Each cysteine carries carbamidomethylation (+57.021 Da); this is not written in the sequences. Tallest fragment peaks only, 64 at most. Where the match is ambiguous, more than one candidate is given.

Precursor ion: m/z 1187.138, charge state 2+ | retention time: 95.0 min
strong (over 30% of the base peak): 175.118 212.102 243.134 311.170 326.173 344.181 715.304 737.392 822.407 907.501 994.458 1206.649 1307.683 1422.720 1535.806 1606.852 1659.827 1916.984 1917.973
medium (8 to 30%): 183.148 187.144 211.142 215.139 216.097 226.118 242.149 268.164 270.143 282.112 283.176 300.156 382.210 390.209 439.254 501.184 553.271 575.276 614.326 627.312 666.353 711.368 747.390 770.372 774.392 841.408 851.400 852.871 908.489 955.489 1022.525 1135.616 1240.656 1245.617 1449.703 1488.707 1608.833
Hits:
- LETLPNVALDTALDAVALYSQR (confidence 99%)
Modified residues: none
Molecular formula: C105H173N27O35
Matched intensity: 59%
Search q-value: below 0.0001
Protein match: Uncharacterized protein (PTTT1_LOCUS16050, A0A8J9TJ00)
Residues: 69-90
Taxon: Phaeodactylum tricornutum
Measured neutral mass: 2372.261 Da
Ions assigned: 175.12: y1+; 390.21: y3+; 553.27: y4+; 666.35: y5+; 737.39: y6+; 907.50: y8+; 1022.53: y9+; 1135.62: y10+; 1206.65: y11+; 1307.68: y12+; 1422.72: y13+; 1535.81: y14+; 1606.85: y15+; 243.13: b2+; 344.18: b3+; 326.17: b3-H2O+; 439.25: b4-H2O+; 215.14: a2+; 183.15: int. LP-CO; 211.14: int. LP; 212.10: int. PN; 216.10: int. SQ; 242.15: int. AVA; 300.16: int. ALD; 311.17: int. PNV; 382.21: int. PNVA

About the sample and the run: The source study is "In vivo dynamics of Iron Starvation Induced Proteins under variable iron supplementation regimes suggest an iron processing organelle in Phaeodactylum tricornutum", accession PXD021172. Taxon: Phaeodactylum tricornutum. The proteins underwent trypsin digestion. For these measurements the instrument was Q Exactive Plus.